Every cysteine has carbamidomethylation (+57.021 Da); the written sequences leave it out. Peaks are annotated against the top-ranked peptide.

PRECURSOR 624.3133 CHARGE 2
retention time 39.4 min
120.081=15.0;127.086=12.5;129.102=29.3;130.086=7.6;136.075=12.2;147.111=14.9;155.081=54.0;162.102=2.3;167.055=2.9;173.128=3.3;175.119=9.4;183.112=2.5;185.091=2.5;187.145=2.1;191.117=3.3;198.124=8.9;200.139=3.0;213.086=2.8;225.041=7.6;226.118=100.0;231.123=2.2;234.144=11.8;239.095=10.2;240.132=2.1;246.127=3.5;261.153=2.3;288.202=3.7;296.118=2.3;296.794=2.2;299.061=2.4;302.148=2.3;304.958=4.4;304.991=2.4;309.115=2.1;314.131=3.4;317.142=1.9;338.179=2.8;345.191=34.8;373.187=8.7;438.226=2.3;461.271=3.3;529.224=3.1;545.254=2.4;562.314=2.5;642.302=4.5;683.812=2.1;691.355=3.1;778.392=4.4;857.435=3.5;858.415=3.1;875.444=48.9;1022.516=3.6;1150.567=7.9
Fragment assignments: 120.081 [imm. F] | 127.086 [a2] | 129.102 [y1-18] | 130.086 [y1-17] | 147.111 [y1] | 155.081 [b2] | 185.091 [int(PS)] | 198.124 [a3] | 226.118 [b3] | 234.144 [y2] | 314.131 [int(PSE)] | 345.191 [a4] | 373.187 [b4] | 438.226 [y8^2] | 461.271 [y4] | 529.224 [int(PSETN)] | 562.314 [y5] | 691.355 [y6] | 778.392 [y7] | 857.435 [y8-18] | 858.415 [y8-17] | 875.444 [y8] | 1022.516 [y9] | 1150.567 [y11]
Peptide call: PGAFPSETNLSK (0.99)
Mods: none | Chemical formula: C55H86N14O19 | Mass error: -5.9 ppm | Explained intensity: 78% | Cleavages seen: 10 of 11 | Precursor neutral mass: 1246.612 Da | Residues whose order the peaks leave open: N9-L10

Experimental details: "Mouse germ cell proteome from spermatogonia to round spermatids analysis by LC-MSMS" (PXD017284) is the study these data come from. Sample: Mus musculus. Experimental condition: material: male germ cells; fraction: fraction 2. Peptides were generated by digestion with trypsin. Recorded with HCD fragmentation (instrument: Q Exactive HF).